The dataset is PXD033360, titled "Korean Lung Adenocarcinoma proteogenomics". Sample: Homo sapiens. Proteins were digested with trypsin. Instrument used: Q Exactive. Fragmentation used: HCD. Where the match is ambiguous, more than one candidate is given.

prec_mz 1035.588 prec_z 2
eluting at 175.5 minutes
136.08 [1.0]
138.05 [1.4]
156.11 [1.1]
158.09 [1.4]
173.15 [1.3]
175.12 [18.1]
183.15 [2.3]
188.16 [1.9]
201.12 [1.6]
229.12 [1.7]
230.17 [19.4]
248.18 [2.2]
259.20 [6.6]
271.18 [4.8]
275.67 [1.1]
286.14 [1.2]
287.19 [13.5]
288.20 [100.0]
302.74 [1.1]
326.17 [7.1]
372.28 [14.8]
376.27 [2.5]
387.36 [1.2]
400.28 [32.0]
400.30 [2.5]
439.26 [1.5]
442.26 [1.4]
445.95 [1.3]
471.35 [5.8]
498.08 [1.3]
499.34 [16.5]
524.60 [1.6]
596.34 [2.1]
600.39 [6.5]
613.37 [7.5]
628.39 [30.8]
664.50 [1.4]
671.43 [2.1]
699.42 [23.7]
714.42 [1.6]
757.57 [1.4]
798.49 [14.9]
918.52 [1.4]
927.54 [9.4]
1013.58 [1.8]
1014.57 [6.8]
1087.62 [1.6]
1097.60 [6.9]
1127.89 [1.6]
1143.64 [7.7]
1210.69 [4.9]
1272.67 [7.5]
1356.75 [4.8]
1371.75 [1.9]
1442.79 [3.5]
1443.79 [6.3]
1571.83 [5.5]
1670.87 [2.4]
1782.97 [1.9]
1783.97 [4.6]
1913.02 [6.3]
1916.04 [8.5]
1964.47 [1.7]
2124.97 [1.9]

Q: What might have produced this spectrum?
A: (+229.16)-GLVEAVESTLQTPLDIR
Certainty: confident, 99%
Lower-ranked matches: nothing close

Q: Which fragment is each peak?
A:
y1-NH3+	158.09
y1+	175.12
internal-VE-CO	201.12
internal-VE	229.12
intact tag	230.17
a1+	259.20
y2-NH3+	271.18
b1+	287.19
y2+	288.20
internal-PLD	326.17
a2+	372.28
b2+	400.28
internal-PLDI	439.26
a3+	471.35
b3+	499.34
y5-NH3+	596.34
a4+	600.39
y5+	613.37
b4+	628.39
a5+	671.43
b5+	699.42
y6+	714.42
b6+	798.49
b7+	927.54
b8+	1014.57
b9-H2O+	1097.60
y10+	1143.64
b10-H2O+	1210.69
y11+	1272.67
b11+	1356.75
y12+	1371.75
y13+	1442.79
y14+	1571.83
b15+	1782.97
y16+	1783.97